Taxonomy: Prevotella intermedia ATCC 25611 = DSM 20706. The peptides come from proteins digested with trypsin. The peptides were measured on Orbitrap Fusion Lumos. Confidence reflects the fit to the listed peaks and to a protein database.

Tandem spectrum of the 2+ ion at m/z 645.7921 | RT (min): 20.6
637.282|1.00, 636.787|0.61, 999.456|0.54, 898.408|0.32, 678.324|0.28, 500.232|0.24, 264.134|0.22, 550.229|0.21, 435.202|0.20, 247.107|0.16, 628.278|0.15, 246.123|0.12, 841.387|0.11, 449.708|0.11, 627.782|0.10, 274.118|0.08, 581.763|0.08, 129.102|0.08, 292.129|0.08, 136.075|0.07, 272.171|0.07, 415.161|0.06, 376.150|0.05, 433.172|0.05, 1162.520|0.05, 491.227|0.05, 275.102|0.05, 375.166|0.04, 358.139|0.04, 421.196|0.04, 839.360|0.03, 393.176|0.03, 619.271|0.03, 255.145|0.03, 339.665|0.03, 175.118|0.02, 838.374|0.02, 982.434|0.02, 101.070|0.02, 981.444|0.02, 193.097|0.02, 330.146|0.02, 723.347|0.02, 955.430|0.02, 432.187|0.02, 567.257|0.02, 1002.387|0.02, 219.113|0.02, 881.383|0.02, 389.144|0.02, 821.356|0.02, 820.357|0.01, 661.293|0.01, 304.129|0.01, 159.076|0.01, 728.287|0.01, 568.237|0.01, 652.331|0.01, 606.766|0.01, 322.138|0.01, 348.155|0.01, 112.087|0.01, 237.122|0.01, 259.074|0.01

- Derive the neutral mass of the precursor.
  1289.570 Da. Working: subtract the proton mass 1.00728 from the m/z, then multiply by 2.

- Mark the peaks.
  637.28 [prec-17^2+], 636.79 [prec-18^2+], 999.46 [y8], 898.41 [y7], 678.32 [y5], 500.23 [y8^2+], 264.13 [a2], 550.23 [y4], 435.20 [y3], 841.39 [y6], 449.71 [y7^2+], 274.12 [b2-18], 581.76 [y9^2+], 292.13 [b2], 136.08 [imm. Y], 272.17 [y2], 376.15 [b3-17], 433.17 [b4-17], 1162.52 [y9], 491.23 [y8-18^2+], 275.10 [b2-17], 375.17 [b3-18], 421.20 [y6^2+], 839.36 [b7-17], 393.18 [b3], 255.15 [y2-17], 339.67 [y5^2+], 175.12 [y1], 838.37 [b7-18], 982.43 [y8-17], 101.07 [a1], 981.44 [y8-18], 723.35 [b6-18], 432.19 [b4-18], 1002.39 [b8-17], 881.38 [y7-17], 661.29 [y5-17], 304.13 [YTG-18 internal], 159.08 [TG internal], 322.14 [YTG internal], 112.09 [imm. R-17]

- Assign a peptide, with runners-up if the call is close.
  QYTGYKDM[+31.9898]PR
Assignment confidence: probable, 90%